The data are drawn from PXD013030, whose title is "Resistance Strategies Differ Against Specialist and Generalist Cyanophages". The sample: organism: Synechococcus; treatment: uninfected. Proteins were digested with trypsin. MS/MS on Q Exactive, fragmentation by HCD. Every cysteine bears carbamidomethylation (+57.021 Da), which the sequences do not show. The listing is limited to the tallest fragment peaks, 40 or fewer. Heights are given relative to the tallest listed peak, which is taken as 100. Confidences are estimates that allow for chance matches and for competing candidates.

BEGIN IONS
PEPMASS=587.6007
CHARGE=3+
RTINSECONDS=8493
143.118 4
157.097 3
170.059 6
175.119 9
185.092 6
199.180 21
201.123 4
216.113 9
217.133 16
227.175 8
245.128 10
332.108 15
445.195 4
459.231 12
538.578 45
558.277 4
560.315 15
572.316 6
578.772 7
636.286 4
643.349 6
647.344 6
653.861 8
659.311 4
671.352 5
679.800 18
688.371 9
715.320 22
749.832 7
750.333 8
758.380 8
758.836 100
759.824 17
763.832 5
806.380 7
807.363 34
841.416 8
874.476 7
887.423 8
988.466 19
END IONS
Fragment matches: [(175.119, "y1 +R"), (560.315, "y5"), (688.371, "y6 +Q"), (874.476, "y8 +SV"), (578.772, "y10^2 +ME[Cation:Na]"), (636.286, "y11^2 +D"), (679.800, "y12^2 +S"), (715.320, "y13^2 +A"), (758.836, "y14^2 +S"), (807.363, "y15^2 +P"), (538.578, "y15^3"), (245.128, "b2 +FP"), (671.352, "y6-NH3"), (749.832, "y14-H2O^2"), (217.133, "a2"), (157.097, "int(PS-CO)"), (185.092, "int(PS)"), (201.123, "int(SI)"), (750.333, "y14-H2O^2 M+1")]
Call: FPSASDMESVQGSIQR and a sodium ion in place of a proton (+21.982 Da), position not fixed by the fragments
Assignment confidence: 0.90
Measured neutral mass: 1759.780 Da